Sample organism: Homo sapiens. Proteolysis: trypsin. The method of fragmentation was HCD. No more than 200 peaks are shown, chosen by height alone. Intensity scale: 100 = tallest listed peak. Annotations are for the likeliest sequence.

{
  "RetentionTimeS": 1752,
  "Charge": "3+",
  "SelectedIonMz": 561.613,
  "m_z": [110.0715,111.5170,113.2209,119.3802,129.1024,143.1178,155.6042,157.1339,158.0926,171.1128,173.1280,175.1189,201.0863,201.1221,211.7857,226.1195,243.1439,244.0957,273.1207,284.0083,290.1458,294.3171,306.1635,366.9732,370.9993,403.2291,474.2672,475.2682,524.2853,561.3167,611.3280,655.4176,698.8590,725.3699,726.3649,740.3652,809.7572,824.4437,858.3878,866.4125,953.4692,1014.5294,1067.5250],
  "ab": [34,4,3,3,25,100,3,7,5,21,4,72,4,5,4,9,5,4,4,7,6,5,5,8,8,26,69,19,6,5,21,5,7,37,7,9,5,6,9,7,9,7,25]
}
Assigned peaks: 110.0715 = immonium H | 143.1178 = a2 | 158.0926 = y1-17 | 171.1128 = b2 | 175.1189 = y1 | 243.1439 = int(NK) | 273.1207 = y2-17 | 290.1458 = y2 | 306.1635 = y5^2 | 403.2291 = y3 | 474.2672 = y4 | 475.2682 = y4+i | 611.3280 = y5 | 698.8590 = y12^2 | 725.3699 = y6 | 824.4437 = y7 | 858.3878 = b8 | 953.4692 = y8 | 1067.5250 = y9
Call: GLDSNKNEVNHAIDR picked at isotope +1 (fairly high)
Calculated mass: 1680.8180 Da | Backbone bonds with an ion: 11 of 14 | Organism: Homo sapiens | Measured neutral mass: 1681.817 Da (M+1 peak) | Order not fixed by the main ion series: G1-L2, S4-K6